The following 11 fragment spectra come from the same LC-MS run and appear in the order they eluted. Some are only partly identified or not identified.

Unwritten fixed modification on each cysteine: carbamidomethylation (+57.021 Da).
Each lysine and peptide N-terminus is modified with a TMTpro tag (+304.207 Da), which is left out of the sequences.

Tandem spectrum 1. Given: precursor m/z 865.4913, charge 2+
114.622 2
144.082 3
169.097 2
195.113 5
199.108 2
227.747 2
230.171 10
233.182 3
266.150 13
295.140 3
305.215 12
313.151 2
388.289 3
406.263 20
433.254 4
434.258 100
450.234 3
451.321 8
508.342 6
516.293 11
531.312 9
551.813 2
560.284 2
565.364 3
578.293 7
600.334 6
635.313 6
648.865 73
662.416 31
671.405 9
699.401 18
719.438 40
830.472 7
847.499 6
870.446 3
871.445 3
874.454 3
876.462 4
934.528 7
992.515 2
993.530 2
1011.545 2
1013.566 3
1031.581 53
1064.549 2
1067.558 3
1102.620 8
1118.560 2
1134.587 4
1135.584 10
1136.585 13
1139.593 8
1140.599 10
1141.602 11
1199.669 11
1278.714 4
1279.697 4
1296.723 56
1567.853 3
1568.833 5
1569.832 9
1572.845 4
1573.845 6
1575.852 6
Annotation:
451.321 → y1
508.342 → y2
565.364 → y3
662.416 → y4
719.438 → y5
847.499 → y6
934.528 → y7
1031.581 → y8
516.293 → y8(2+)
1102.620 → y9
551.813 → y9(2+)
1199.669 → y10
600.334 → y10(2+)
1296.723 → y11
648.865 → y11(2+)
434.258 → b1
531.312 → b2
699.401 → b4
1011.545 → b7
830.472 → y6-NH3
1013.566 → y8-H2O
1278.714 → y11-H2O
1279.697 → y11-NH3
993.530 → b7-H2O
406.263 → a1
671.405 → a4
169.097 → internal-PA
195.113 → internal-PP
266.150 → internal-PPA
295.140 → internal-PSQ-H2O
313.151 → internal-PSQ
450.234 → internal-PPAPS
578.293 → internal-PPAPSQ
305.215 → whole tag
Top candidate: EPPAPSQGPGGK
Match confidence: 0.99
Not ruled out: none
Elemental formula: C64[13C]14H126N16[15N]4O23

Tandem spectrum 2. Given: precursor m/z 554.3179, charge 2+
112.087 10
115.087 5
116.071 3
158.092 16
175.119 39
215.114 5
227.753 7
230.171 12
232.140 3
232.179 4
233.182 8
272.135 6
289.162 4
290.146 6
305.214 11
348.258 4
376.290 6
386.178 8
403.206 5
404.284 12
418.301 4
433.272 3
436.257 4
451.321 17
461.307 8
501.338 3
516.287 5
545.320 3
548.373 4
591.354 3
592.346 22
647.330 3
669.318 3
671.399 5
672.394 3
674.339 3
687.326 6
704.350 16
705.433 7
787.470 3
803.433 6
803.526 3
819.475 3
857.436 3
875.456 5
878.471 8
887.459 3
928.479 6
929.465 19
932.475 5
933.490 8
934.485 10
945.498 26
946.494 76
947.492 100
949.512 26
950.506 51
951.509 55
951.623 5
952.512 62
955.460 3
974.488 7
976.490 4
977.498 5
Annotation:
175.119 → y1
232.140 → y2
289.162 → y3
403.206 → y4
516.287 → y5
647.330 → y6
704.350 → y7
404.284 → b1
461.307 → b2
592.346 → b3
705.433 → b4
819.475 → b5
158.092 → y1-NH3
215.114 → y2-NH3
272.135 → y3-NH3
386.178 → y4-NH3
687.326 → y7-NH3
376.290 → a1
545.320 → parent-H2O(2+)
112.087 → immonium R-NH3
305.214 → whole tag
Top candidate: VGMLNGGR
Match confidence: 0.99
Not ruled out: none
Elemental formula: C40[13C]7H83N13[15N]2O13S

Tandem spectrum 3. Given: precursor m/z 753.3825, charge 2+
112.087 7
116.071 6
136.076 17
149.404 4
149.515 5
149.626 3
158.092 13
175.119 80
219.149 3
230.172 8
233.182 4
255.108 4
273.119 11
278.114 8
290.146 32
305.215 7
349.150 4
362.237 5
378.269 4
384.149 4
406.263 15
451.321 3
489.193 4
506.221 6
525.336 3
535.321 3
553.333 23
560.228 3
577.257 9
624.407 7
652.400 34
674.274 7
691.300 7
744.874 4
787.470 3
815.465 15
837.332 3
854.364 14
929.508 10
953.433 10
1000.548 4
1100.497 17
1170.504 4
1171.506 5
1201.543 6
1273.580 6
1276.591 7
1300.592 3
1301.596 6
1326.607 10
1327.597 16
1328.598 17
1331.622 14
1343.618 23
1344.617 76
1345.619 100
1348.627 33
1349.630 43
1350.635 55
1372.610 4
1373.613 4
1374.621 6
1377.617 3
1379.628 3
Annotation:
175.119 → y1
290.146 → y2
506.221 → y4
577.257 → y5
691.300 → y6
854.364 → y7
953.433 → y8
1100.497 → y9
406.263 → b1
553.333 → b2
652.400 → b3
815.465 → b4
929.508 → b5
1000.548 → b6
158.092 → y1-NH3
273.119 → y2-NH3
489.193 → y4-NH3
560.228 → y5-NH3
674.274 → y6-NH3
837.332 → y7-NH3
535.321 → b2-H2O
378.269 → a1
525.336 → a2
624.407 → a3
787.470 → a4
744.874 → parent-NH3(2+)
278.114 → internal-YN
349.150 → internal-YNA
112.087 → immonium R-NH3
136.076 → immonium Y
305.215 → whole tag
Top candidate: TFVYNASEDR
Match confidence: 0.99
Not ruled out: none
Elemental formula: C60[13C]7H101N15[15N]2O22

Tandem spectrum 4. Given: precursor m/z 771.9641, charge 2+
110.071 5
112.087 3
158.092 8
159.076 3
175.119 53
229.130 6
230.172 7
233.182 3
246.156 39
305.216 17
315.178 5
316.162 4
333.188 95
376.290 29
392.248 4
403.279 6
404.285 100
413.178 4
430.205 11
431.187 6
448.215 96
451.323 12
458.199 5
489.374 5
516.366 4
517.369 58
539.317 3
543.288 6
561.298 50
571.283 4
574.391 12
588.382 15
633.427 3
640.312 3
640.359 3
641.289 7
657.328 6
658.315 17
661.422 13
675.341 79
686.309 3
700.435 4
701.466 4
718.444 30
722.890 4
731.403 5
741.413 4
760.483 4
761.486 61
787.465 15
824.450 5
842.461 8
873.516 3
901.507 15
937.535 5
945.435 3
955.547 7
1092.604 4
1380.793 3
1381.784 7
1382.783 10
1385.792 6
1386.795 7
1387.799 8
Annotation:
451.323 → y1
588.382 → y2
701.466 → y3
392.248 → b1
539.317 → b2
640.359 → b3
741.413 → b4
842.461 → b5
955.547 → b6
1092.604 → b7
824.450 → b5-H2O
937.535 → b6-H2O
110.071 → immonium H
305.216 → whole tag
Top candidate: SFTTTIHK
Match confidence: 0.90
Not ruled out: none
Elemental formula: C58[13C]14H117N13[15N]4O19

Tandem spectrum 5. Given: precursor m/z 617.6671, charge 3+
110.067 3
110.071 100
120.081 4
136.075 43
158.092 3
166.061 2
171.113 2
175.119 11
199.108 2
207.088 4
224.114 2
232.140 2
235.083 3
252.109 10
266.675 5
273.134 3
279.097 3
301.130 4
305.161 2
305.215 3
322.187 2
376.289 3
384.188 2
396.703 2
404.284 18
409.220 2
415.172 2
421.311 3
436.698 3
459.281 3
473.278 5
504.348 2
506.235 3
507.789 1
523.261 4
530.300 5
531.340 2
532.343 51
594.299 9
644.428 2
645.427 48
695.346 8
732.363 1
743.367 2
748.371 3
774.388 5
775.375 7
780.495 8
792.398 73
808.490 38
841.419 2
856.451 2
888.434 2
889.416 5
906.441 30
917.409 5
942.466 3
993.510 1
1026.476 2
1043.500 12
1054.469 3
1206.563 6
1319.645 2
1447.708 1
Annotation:
175.119 → y1
322.187 → y2
409.220 → y3
523.261 → y4
594.299 → y5
695.346 → y6
792.398 → y7
396.703 → y7(2+)
906.441 → y8
1043.500 → y9
1206.563 → y10
1319.645 → y11
1447.708 → y12
404.284 → b1
532.343 → b2
645.427 → b3
808.490 → b4
473.278 → b5(2+)
530.300 → b6(2+)
158.092 → y1-NH3
305.161 → y2-NH3
506.235 → y4-NH3
774.388 → y7-H2O
775.375 → y7-NH3
888.434 → y8-H2O
889.416 → y8-NH3
1026.476 → y9-NH3
376.289 → a1
504.348 → a2
780.495 → a4
171.113 → internal-PT-CO
199.108 → internal-PT
224.114 → internal-HN-CO
252.109 → internal-HN
273.134 → internal-YH-CO
301.130 → internal-YH
384.188 → internal-NPTA
415.172 → internal-YHN
110.071 → immonium H
120.081 → immonium F
136.075 → immonium Y
305.215 → whole tag
Top candidate: VQIYHNPTANSFR
Match confidence: 0.99
Not ruled out: none
Elemental formula: C77[13C]7H128N22[15N]2O23

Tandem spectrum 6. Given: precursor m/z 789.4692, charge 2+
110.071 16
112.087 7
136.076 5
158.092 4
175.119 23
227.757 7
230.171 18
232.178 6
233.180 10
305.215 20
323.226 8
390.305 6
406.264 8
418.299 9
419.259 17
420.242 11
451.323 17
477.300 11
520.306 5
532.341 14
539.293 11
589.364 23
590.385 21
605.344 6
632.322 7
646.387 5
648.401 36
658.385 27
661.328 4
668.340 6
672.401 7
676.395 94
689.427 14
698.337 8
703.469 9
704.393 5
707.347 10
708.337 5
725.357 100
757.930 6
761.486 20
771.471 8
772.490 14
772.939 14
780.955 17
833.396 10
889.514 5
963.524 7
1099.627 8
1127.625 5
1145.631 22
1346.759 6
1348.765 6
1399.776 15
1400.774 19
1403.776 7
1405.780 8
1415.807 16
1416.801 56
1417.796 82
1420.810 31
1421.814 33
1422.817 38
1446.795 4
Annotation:
451.323 → y1
889.514 → y4
418.299 → b1
689.427 → b3
1127.625 → b6
672.401 → b3-NH3
963.524 → b5-NH3
390.305 → a1
1099.627 → a6
780.955 → parent-NH3(2+)
112.087 → immonium R-NH3
136.076 → immonium Y
305.215 → whole tag
Top candidate: LRDYQFK
Match confidence: 0.75
Not ruled out: none

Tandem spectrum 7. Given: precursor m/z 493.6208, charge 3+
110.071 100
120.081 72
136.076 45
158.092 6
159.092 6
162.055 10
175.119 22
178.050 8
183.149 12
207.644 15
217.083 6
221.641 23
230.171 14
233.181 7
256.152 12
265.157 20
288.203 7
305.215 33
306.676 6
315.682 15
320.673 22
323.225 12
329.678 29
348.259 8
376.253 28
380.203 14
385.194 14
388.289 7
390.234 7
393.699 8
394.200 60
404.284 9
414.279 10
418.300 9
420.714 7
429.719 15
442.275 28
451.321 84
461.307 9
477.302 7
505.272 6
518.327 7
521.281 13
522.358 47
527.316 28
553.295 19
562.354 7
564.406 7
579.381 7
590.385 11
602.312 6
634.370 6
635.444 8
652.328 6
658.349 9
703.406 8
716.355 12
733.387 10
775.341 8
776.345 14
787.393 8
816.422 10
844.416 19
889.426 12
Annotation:
175.119 → y1
521.281 → y5
634.370 → y6
461.307 → b2
518.327 → b3
703.406 → b5
158.092 → y1-NH3
120.081 → immonium F
305.215 → whole tag
Top candidate: GVGGQAALFAAGR
Match confidence: 0.90
Not ruled out: none
Elemental formula: C59[13C]7H108N18[15N]2O18

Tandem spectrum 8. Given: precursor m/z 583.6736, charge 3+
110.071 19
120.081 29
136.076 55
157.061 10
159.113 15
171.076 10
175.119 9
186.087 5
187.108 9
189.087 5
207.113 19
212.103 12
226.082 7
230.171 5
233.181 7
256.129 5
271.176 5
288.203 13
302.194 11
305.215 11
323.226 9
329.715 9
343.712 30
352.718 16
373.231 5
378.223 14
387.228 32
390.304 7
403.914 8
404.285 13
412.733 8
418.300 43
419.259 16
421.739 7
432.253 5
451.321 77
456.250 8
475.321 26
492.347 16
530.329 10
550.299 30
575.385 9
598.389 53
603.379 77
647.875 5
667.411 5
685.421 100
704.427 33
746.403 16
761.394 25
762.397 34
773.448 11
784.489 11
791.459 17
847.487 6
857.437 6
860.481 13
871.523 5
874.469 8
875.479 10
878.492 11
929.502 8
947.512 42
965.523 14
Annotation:
451.321 → y1
598.389 → y2
685.421 → y3
784.489 → y4
871.523 → y5
418.300 → b1
475.321 → b2
603.379 → b3
704.427 → b4
791.459 → b5
878.492 → b6
965.523 → b7
667.411 → y3-H2O
773.448 → b5-H2O
860.481 → b6-H2O
947.512 → b7-H2O
390.304 → a1
575.385 → a3
159.113 → internal-SV-CO
171.076 → internal-TS-H2O
186.087 → internal-GQ
187.108 → internal-SV
189.087 → internal-TS
120.081 → immonium F
305.215 → whole tag
Top candidate: IGQTSSSVSFK
Match confidence: 0.99
Not ruled out: none
Elemental formula: C65[13C]14H131N15[15N]4O24

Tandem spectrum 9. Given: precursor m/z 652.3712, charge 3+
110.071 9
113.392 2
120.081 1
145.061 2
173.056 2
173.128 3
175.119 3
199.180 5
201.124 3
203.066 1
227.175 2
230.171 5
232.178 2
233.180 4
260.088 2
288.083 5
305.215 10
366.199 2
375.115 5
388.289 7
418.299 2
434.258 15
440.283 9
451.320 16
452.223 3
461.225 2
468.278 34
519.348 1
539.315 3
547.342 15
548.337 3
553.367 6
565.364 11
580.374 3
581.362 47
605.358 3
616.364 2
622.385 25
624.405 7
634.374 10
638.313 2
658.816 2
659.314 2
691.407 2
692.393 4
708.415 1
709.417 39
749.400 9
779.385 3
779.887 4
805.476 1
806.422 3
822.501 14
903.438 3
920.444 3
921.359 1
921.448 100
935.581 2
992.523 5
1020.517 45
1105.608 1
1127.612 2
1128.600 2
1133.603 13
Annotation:
451.320 → y1
565.364 → y2
622.385 → y3
709.417 → y4
822.501 → y5
935.581 → y6
434.258 → b1
547.342 → b2
634.374 → b3
749.400 → b4
806.422 → b5
921.448 → b6
1020.517 → b7
1133.603 → b8
548.337 → y2-NH3
605.358 → y3-NH3
691.407 → y4-H2O
692.393 → y4-NH3
805.476 → y5-NH3
616.364 → b3-H2O
903.438 → b6-H2O
519.348 → a2
992.523 → a7
1105.608 → a8
145.061 → internal-SG
173.056 → internal-DG
173.128 → internal-IS-CO
199.180 → internal-II-CO
201.124 → internal-IS
203.066 → internal-SD
227.175 → internal-II
260.088 → internal-SDG
288.083 → internal-DGD
375.115 → internal-SDGD
305.215 → whole tag
Top candidate: EISDGDVIISGNK
Match confidence: 0.99
Not ruled out: none
Elemental formula: C72[13C]14H145N17[15N]4O29

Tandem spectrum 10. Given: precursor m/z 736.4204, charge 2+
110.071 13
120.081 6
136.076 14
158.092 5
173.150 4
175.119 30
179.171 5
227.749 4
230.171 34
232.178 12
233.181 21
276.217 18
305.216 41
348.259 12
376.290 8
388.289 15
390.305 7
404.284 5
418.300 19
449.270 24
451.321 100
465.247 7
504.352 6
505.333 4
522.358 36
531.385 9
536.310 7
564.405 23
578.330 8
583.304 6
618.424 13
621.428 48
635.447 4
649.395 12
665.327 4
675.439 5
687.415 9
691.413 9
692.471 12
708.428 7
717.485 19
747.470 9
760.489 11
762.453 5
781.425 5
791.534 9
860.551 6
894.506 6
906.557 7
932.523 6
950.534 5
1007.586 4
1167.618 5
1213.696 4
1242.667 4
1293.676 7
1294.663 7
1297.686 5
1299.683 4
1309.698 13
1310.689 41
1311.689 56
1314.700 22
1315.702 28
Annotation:
175.119 → y1
781.425 → y7
894.506 → y8
1007.586 → y9
465.247 → b1
578.330 → b2
691.413 → b3
762.453 → b4
950.534 → b6
158.092 → y1-NH3
932.523 → b6-H2O
136.076 → immonium Y
305.216 → whole tag
Top candidate: CLLASTYLAR
Match confidence: 0.90
Not ruled out: none
Elemental formula: C59[13C]7H111N15[15N]2O18S

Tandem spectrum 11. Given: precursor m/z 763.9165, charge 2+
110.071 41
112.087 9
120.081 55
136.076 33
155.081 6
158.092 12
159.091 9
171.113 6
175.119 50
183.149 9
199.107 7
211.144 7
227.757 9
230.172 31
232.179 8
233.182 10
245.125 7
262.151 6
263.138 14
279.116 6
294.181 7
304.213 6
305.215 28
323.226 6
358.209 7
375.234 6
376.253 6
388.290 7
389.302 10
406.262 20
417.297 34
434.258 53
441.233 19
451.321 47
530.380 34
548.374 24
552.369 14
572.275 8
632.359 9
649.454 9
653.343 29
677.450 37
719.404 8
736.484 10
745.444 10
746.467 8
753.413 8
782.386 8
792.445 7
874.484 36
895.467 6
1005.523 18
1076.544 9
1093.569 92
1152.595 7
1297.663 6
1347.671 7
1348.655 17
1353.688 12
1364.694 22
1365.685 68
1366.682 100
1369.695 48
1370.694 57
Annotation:
175.119 → y1
262.151 → y2
375.234 → y3
653.343 → y5
782.386 → y6
895.467 → y7
1093.569 → y9
434.258 → b1
632.359 → b3
745.444 → b4
874.484 → b5
1005.523 → b6
1152.595 → b7
158.092 → y1-NH3
245.125 → y2-NH3
358.209 → y3-NH3
1076.544 → y9-NH3
406.262 → a1
441.233 → internal-PTLE
572.275 → internal-PTLEM
112.087 → immonium R-NH3
120.081 → immonium F
305.215 → whole tag
Top candidate: EPTLEMFLSR
Match confidence: 0.99
Not ruled out: none
Elemental formula: C62[13C]7H112N14[15N]2O20S

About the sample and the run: In terms of species, the sample is from Homo sapiens. Recorded for this sample: material: cells. enzyme=trypsin. MS/MS fragmentation: HCD.